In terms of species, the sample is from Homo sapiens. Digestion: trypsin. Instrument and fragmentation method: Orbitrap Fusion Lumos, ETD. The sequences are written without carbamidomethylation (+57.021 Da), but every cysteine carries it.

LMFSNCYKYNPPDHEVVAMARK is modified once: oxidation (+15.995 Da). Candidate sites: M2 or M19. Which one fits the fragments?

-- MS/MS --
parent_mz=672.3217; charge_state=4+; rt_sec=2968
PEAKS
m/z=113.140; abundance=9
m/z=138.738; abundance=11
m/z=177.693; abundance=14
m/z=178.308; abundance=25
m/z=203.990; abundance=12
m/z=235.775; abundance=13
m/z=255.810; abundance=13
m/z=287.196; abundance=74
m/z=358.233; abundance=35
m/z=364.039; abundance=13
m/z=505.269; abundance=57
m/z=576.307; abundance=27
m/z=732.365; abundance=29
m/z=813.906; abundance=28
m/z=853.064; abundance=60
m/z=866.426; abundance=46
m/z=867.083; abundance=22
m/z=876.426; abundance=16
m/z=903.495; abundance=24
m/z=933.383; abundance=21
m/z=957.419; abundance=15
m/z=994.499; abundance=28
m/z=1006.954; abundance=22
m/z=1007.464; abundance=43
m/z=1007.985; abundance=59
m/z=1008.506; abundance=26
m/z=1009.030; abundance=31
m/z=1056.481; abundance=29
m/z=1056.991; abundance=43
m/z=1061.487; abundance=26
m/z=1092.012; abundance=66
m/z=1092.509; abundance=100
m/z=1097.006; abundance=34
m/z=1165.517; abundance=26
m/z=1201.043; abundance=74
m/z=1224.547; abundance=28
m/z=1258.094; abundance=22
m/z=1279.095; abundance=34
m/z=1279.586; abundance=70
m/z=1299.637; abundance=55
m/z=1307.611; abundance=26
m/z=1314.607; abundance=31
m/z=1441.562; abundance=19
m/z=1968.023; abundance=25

z4 at 505.269, c17++ at 1056.481 and c18++ at 1092.012 will fit M19 but will not fit M2. M19 carries the modification: LMFSNCYKYNPPDHEVVAM(ox)ARK.

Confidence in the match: 0.99
Fragment ions: 287.196 (z2) | 358.233 (z3) | 505.269 (z4) | 576.307 (z5) | 732.365 (z13++) | 853.064 (c21+++) | 903.495 (z8) | 957.419 (c15++) | 1006.954 (c16++) | 1007.464 (c16++ isotope) | 1056.481 (c17++) | 1056.991 (c17++ isotope) | 1061.487 (c8) | 1092.012 (c18++) | 1092.509 (c18++ isotope) | 1165.517 (c19++) | 1201.043 (c20++) | 1224.547 (c9) | 1279.095 (c21++) | 1279.586 (c21++ isotope)